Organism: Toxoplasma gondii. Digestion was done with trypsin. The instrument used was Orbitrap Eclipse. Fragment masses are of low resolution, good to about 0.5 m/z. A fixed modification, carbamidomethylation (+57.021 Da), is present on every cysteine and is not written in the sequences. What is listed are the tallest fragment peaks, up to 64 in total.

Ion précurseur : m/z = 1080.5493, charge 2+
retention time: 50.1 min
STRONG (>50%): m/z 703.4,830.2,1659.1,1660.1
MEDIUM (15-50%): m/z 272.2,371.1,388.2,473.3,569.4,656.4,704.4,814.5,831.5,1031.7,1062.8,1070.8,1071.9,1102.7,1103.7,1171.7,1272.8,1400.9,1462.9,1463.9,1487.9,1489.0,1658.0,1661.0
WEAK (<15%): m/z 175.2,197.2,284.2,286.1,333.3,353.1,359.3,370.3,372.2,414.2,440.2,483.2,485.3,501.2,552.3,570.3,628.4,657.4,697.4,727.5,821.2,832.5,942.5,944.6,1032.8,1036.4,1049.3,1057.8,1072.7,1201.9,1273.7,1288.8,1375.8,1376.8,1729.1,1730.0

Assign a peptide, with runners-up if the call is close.
GTSSVAGLSQTTQQSASPLSPR - 95%

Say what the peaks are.
y1+ = 175.2 | y2+ = 272.2 | b4+ = 333.3 | y3+ = 359.3 | b5-H2O+ = 414.2 | b6-H2O+ = 485.3 | y5+ = 569.4 | y5+ M+1 = 570.3 | y6+ = 656.4 | y7+ = 727.5 | y8+ = 814.5 | y9+ = 942.5 | y10+ = 1070.8 | y11+ = 1171.7 | y12+ = 1272.8 | y12+ M+1 = 1273.7 | y13+ = 1400.9 | y14+ = 1487.9 | y14+ M+1 = 1489.0 | y16+ = 1658.0 | y17+ = 1729.1

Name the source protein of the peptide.
Alveolin domain containing intermediate filament IMC9 (ALV6, S8EUK4), residues 685 to 706.

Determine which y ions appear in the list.
y1, y2, y3, y5, y6, y7, y8, y9, y10, y11, y12, y13, y14, y16 and y17.

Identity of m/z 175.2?
That's y1+ at m/z 175.2, in other words the last residue (R), charge 1+.